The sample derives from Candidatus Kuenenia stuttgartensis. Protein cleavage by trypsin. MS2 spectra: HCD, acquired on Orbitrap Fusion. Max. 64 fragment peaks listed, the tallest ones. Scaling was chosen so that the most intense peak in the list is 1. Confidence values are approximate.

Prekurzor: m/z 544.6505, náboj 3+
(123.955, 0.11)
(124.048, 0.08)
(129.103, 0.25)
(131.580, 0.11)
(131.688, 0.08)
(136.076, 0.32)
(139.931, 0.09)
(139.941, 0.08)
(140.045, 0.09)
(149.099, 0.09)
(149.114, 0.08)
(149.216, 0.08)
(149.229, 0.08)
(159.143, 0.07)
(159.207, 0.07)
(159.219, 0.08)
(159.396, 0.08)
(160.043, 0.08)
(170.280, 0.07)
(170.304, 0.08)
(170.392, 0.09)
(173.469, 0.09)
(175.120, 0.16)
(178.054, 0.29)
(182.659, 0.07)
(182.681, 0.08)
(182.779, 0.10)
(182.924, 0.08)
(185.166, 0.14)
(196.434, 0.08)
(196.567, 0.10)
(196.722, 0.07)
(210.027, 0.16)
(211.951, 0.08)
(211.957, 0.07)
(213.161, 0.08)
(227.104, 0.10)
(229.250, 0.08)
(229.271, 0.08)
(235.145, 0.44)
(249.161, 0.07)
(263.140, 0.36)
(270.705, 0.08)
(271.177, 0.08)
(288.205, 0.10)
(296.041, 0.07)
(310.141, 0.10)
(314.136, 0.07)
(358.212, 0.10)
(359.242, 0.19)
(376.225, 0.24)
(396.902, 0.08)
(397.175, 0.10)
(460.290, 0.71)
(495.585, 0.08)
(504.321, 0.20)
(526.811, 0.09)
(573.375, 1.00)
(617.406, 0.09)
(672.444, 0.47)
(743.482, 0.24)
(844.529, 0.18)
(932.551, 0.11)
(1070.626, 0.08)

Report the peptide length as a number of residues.
Residues: 15.

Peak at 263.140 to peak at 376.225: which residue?
Subtraction gives 113.085, which matches the residue mass of leucine or isoleucine (L/I) (113.084).

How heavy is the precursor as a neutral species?
1630.930 Da, found by subtracting 1.00728 from the m/z and multiplying the difference by 3.

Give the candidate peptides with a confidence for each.
  VYLVSPETAVITAIR | 0.99

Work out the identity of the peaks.
136.076 immonium Y, 175.120 y1+, 185.166 internal-LV-CO, 213.161 internal-LV, 227.104 internal-PE, 235.145 a2+, 263.140 b2+, 271.177 y2-NH3+, 288.205 y2+, 314.136 internal-SPE, 358.212 b3-H2O+, 359.242 y3+, 376.225 b3+, 460.290 y4+, 526.811 y10-H2O++, 573.375 y5+, 672.444 y6+, 743.482 y7+, 844.529 y8+, 1070.626 y10+

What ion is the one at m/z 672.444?
The m/z 672.444 peak is y6+, meaning the last 6 residues (VITAIR), charge 1+.

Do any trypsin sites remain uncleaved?
Missed sites: 0.

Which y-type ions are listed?
y1, y2, y3, y4, y5, y6, y7, y8 and y10.